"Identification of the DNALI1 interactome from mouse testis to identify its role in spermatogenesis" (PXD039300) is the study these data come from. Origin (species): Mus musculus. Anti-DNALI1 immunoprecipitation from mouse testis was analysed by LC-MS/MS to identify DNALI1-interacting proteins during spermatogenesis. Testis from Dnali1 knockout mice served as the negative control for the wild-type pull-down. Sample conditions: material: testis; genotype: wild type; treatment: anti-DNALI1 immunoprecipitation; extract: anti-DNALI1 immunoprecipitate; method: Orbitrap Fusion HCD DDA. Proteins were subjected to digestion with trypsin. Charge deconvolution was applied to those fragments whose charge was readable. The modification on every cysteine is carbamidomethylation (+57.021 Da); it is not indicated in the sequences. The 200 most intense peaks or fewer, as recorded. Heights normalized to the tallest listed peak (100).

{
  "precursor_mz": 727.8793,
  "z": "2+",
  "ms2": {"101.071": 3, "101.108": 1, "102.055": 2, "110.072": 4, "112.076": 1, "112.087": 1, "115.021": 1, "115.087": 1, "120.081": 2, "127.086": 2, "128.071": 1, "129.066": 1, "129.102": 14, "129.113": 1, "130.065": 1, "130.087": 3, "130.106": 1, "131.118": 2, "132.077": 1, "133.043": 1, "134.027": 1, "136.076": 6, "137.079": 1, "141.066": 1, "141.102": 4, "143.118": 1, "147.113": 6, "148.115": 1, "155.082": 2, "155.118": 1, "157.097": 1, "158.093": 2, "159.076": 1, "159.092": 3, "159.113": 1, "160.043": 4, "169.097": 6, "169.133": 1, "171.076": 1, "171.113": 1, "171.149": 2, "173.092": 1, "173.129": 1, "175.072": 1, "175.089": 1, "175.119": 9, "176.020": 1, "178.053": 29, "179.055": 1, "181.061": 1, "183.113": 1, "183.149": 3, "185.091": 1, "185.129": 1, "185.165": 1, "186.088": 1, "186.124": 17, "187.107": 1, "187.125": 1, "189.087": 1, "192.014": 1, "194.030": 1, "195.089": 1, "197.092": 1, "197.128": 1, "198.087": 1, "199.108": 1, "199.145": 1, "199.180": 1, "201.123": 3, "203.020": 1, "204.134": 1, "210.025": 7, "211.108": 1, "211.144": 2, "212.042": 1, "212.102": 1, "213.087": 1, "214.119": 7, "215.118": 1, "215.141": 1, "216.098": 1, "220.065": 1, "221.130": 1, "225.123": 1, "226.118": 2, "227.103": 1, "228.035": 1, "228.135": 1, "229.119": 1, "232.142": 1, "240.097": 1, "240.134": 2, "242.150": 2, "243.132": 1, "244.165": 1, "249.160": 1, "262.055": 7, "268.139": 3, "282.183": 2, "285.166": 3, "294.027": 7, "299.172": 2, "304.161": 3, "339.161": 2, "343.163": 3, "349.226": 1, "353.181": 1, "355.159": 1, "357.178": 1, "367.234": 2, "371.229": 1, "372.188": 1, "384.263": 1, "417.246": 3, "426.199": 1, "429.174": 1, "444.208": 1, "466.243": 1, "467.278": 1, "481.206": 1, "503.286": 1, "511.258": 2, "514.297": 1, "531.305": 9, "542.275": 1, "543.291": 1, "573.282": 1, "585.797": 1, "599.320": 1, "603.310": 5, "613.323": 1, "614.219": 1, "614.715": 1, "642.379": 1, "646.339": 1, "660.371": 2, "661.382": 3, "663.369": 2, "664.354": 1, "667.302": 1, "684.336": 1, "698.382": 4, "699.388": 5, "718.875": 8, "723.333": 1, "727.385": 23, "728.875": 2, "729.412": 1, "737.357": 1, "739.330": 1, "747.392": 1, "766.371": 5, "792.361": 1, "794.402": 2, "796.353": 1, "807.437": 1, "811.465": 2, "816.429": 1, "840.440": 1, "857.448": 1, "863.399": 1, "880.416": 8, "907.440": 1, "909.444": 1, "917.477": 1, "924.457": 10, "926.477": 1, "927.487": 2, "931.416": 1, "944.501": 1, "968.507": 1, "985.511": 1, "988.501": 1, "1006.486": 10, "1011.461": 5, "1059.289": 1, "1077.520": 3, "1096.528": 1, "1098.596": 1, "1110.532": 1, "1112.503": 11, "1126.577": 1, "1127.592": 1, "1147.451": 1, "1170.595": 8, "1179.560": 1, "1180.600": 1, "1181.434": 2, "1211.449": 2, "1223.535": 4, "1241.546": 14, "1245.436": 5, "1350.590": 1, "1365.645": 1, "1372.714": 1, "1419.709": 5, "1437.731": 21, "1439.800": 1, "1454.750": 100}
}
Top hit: QRPEQGLDWIGR
Confidence: 0.90
PTMs: none; Calculated monoisotopic mass: 1453.7426 Da; Precursor mass error: +1.0 ppm; Share of listed intensity explained: 31%; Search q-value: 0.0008; Order not fixed by the main ion series: Q1-R2, P3-E4, G6-L7
Fragment matches:
- precursor, 1454.75
- b8, 924.46
- y4, 531.31
- y1, 175.12
- y10, 1170.60
- precursor-H2O(2+), 718.88
- b10-H2O(2+), 603.31
- imm(W), 159.09
- b2-NH3, 268.14
- a1, 101.07
- b2, 285.17
- imm(E), 102.06
- b4, 511.26
- y8-NH3, 927.49
- y1-NH3, 158.09
- y8, 944.50
- b8-NH3, 907.44
- y8-H2O, 926.48
- imm(R-NH3), 112.09
- imm(R), 129.11
- b9, 1110.53
- y10(2+), 585.80
- y5, 646.34
- y2, 232.14
- y7, 816.43
- y2-NH3, 215.12